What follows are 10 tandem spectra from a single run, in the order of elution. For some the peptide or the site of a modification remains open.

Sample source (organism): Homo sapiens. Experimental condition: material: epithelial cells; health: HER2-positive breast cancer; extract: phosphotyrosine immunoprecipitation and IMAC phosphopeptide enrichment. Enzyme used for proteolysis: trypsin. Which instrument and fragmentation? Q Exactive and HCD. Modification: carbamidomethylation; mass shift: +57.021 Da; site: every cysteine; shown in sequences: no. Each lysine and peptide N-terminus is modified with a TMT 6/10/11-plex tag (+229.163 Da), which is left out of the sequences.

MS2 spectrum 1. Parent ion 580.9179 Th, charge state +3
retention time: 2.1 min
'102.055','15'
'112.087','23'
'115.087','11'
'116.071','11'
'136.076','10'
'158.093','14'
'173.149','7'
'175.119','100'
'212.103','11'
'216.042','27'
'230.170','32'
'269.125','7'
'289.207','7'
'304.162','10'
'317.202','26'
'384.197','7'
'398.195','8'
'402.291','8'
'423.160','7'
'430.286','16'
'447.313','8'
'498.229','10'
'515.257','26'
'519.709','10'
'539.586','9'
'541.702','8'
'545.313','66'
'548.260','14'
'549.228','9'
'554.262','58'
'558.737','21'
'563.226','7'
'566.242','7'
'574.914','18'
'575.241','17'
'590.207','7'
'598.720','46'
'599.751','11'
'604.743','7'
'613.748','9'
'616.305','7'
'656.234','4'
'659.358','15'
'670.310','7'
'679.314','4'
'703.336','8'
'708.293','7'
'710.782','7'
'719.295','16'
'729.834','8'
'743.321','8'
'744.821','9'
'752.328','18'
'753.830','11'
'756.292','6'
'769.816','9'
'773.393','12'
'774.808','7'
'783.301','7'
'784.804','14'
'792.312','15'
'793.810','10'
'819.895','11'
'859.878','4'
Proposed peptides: none found

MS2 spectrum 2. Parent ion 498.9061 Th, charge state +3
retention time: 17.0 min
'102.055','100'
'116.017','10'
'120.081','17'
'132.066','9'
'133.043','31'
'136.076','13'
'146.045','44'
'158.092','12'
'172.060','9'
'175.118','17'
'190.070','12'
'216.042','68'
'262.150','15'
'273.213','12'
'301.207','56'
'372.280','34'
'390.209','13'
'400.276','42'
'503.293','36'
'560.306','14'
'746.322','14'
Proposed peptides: not identified

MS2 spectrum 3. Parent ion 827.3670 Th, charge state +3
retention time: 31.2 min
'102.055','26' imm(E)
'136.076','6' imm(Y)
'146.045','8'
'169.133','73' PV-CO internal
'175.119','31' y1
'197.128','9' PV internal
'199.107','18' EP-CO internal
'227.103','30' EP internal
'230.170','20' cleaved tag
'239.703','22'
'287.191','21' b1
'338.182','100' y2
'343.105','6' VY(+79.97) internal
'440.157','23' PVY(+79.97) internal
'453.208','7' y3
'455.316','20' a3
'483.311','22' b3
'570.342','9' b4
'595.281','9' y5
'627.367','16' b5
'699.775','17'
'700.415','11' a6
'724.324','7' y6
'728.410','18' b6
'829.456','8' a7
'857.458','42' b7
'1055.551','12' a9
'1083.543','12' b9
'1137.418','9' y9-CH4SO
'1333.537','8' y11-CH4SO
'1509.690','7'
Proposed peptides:
1. GPVSGTEPEPVY(+79.97)SM(+15.99)EAADYR (60%)
2. GPVSGTEPEPVYS(+79.97)M(+15.99)EAADYR (35%)
Protein's organism: Homo sapiens

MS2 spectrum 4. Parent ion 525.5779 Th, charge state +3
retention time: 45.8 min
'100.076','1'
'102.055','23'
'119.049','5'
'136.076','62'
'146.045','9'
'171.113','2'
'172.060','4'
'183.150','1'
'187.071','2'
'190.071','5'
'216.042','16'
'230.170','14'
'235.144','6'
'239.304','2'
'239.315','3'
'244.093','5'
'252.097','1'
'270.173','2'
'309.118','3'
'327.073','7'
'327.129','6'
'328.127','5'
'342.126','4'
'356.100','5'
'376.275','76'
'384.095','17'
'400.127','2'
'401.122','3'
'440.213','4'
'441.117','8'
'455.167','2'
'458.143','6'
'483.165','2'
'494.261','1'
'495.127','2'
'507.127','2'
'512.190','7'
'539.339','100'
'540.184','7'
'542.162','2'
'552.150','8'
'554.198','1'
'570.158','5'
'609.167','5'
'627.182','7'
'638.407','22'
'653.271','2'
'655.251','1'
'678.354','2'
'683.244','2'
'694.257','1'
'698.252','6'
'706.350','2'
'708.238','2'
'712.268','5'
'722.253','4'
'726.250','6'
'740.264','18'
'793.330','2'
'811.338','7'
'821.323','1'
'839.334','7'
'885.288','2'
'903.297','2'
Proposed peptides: not identified

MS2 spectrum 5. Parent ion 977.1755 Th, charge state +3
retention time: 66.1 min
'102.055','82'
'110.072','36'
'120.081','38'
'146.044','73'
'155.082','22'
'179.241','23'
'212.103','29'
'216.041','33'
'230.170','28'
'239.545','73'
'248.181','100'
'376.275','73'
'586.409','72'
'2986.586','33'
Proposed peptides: unknown

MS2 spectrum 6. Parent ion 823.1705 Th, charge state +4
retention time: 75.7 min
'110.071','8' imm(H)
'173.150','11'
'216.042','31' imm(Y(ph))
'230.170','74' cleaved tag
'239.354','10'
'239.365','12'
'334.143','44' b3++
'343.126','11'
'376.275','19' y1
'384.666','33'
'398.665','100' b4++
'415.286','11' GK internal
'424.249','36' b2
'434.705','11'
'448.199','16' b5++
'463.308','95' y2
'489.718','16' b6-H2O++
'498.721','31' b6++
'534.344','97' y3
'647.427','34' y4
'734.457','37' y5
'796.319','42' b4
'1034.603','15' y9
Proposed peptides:
1. GHY(+79.97)EVTGSDDETGKLQGSGVSLASK (90%)
Modified residues: phosphorylation on Y3 | Share of listed intensity explained: 89% | Protein's organism: Homo sapiens | Stretches of unproven order: G1-H2, G7-Q16, G17-V20

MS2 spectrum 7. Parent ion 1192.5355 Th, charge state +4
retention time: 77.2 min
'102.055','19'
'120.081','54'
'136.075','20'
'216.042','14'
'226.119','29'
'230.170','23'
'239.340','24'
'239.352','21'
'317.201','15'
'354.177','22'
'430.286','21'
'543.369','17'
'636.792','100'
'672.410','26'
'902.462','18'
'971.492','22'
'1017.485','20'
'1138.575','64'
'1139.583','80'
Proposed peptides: unassigned

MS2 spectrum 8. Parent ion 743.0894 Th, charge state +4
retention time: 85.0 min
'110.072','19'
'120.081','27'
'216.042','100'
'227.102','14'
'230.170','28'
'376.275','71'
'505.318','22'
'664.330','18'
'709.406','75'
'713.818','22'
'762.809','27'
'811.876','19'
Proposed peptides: no confident match

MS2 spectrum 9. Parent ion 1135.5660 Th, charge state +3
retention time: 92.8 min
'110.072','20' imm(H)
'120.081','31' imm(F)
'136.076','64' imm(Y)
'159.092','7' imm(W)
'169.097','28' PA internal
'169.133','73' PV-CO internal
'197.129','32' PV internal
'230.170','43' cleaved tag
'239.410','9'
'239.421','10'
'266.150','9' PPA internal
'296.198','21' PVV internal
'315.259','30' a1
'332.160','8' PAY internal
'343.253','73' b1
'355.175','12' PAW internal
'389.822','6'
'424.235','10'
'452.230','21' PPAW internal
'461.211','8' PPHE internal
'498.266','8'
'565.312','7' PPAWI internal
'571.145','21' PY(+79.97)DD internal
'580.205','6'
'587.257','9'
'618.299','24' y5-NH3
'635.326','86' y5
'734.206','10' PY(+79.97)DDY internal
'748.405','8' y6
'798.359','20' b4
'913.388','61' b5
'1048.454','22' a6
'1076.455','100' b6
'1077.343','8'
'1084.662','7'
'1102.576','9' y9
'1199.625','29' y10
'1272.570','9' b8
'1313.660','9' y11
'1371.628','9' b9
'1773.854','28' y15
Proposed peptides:
1. IPY(+79.97)DDYPVVFLPAYENPPAWIPPHER (90%)
Modified residues: phosphorylation on Y3 | Share of listed intensity explained: 93% | Protein's organism: Homo sapiens | Stretches of unproven order: P2-D4, P7-V8, F10-L11, P12-E15, P18-W20, P22-R26

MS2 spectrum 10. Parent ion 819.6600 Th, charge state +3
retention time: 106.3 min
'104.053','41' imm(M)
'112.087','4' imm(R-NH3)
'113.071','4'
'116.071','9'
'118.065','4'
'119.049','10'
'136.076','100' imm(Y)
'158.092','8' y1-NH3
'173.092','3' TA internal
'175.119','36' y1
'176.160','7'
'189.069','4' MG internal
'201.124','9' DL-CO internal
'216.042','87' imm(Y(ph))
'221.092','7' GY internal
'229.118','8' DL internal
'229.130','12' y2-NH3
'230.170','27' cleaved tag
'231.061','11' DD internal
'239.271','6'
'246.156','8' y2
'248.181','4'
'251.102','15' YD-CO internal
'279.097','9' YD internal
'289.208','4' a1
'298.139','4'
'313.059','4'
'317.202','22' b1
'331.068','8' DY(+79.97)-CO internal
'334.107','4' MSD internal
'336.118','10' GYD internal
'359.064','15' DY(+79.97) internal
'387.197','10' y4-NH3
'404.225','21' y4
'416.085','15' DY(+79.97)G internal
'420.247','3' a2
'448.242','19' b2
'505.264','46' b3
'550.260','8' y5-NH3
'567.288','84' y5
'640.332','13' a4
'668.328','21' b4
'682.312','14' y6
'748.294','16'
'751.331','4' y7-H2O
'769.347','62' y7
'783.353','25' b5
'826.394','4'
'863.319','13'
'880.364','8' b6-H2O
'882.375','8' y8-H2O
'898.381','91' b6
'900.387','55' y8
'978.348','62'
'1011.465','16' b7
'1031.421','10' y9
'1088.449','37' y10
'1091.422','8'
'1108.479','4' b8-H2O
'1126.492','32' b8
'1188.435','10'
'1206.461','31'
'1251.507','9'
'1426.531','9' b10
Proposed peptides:
1. SMGYDDLDY(+79.97)GMMSDYGTAR (90%)
2. SMGY(+79.97)DDLDYGMMSDYGTAR (5%)
Modified residues: phosphorylation on Y9 | Share of listed intensity explained: 84% | Protein's organism: Homo sapiens | Stretches of unproven order: G16-T17